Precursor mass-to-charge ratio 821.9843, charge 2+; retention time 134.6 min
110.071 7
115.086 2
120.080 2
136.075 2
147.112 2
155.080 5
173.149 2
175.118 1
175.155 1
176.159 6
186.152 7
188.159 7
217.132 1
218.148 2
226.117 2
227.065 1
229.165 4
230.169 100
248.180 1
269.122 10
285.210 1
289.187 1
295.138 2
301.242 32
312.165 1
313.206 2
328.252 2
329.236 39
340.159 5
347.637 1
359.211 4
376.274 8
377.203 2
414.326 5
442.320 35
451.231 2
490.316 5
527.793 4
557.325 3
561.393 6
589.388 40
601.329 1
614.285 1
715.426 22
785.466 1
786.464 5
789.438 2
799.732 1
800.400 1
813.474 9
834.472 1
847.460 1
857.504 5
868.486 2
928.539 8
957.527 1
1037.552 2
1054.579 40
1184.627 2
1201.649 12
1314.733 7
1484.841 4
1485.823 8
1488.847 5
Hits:
1. [+229.1629]-VLFPGNAPQNK[+229.1629] [0.99]
Modified residues: a TMT 6/10/11-plex tag on the N-terminus and a TMT 6/10/11-plex tag on K11
Elemental formula: C70[13C]8H125N17[15N]2O19
Bond coverage: 8 of 10
Observed mass: 1641.954 Da
Assigned peaks: 120.08 is imm. F, 155.08 is PG internal, 226.12 is PQ internal, 230.17 is whole tag, 269.12 is PGN internal, 301.24 is a1, 329.24 is b1, 340.16 is PQN internal, 376.27 is y1, 414.33 is a2, 442.32 is b2, 490.32 is y2, 527.79 is y8++, 561.39 is a3, 589.39 is b3, 601.33 is y9++, 715.43 is y4, 786.46 is y5, 813.47 is precursor-NH3++, 857.50 is b6, 928.54 is b7, 957.53 is y7, 1037.55 is y8-NH3, 1054.58 is y8, 1184.63 is y9-NH3, 1201.65 is y9, 1314.73 is y10

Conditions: The study's record names Mus musculus and Rattus norvegicus. Proteolysis: trypsin. Note that the instrument was Q Exactive HF.